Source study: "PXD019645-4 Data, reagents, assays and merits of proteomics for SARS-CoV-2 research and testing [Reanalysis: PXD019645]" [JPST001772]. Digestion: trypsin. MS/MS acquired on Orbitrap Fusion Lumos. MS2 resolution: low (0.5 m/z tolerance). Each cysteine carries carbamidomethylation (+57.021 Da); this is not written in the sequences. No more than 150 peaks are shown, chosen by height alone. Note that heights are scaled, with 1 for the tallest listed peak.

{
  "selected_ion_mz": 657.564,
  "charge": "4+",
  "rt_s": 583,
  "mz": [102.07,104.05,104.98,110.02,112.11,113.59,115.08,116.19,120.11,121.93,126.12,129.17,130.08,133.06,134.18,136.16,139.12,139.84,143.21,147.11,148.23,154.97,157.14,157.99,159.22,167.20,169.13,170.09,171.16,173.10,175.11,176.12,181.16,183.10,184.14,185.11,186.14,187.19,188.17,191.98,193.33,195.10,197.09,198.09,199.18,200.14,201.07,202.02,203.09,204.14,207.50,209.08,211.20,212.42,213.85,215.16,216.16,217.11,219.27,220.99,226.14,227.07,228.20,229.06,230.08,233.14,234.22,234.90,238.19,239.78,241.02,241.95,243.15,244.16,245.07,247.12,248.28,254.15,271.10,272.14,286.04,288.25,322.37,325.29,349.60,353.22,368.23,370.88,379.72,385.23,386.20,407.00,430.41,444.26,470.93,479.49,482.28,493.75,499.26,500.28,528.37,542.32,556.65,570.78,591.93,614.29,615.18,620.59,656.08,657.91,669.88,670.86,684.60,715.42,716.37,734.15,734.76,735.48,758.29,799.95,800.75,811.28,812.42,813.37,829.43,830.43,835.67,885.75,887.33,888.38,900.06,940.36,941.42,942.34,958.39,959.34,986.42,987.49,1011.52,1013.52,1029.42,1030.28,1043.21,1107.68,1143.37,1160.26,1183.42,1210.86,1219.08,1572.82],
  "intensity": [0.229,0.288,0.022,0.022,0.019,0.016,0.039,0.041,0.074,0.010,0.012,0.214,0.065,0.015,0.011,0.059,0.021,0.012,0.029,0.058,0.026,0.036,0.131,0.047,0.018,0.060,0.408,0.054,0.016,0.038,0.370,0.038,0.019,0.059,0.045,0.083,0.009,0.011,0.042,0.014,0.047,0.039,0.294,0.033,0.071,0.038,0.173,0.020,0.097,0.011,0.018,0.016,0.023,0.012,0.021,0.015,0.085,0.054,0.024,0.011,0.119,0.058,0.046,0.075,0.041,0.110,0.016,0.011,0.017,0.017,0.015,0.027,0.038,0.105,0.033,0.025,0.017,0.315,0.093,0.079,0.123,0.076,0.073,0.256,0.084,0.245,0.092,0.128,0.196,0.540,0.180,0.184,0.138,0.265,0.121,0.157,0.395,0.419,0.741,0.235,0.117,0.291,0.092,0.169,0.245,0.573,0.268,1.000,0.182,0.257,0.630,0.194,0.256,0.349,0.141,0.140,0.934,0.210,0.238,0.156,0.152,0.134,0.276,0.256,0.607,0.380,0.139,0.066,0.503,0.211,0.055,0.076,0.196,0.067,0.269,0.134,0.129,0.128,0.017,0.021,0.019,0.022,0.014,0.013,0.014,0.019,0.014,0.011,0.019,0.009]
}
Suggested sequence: KRNEDDEVPVGVEMAENTDNPLR
Chance of being right: 99%
Theoretical neutral mass: 2626.2293 Da
Share of listed intensity explained: 58%
Bonds covered: 20 of 22
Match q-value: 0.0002
Measured neutral mass: 2626.227 Da
Stretches of unproven order: K1-R2, N3-E4
Annotation:
175.11 → y1
288.25 → y2
385.23 → y3
193.33 → y3^2
499.26 → y4
614.29 → y5
715.42 → y6
829.43 → y7
958.39 → y8
143.21 → b2^2
528.37 → b4
322.37 → b5^2
758.29 → b6
379.72 → b6^2
887.33 → b7
444.26 → b7^2
986.42 → b8
493.75 → b8^2
542.32 → b9^2
591.93 → b10^2
620.59 → b11^2
669.88 → b12^2
734.76 → b13^2
799.95 → b14^2
835.67 → b15^2
900.06 → b16^2
157.14 → y1-H2O
271.10 → y2-NH3
368.23 → y3-NH3
482.28 → y4-NH3
811.28 → y7-H2O
940.36 → y8-H2O
941.42 → y8-NH3
104.05 → imm. M
386.20 → y3+i
615.18 → y5+i
716.37 → y6+i
830.43 → y7+i
888.38 → b7+i
942.34 → y8-NH3+i
959.34 → y8+i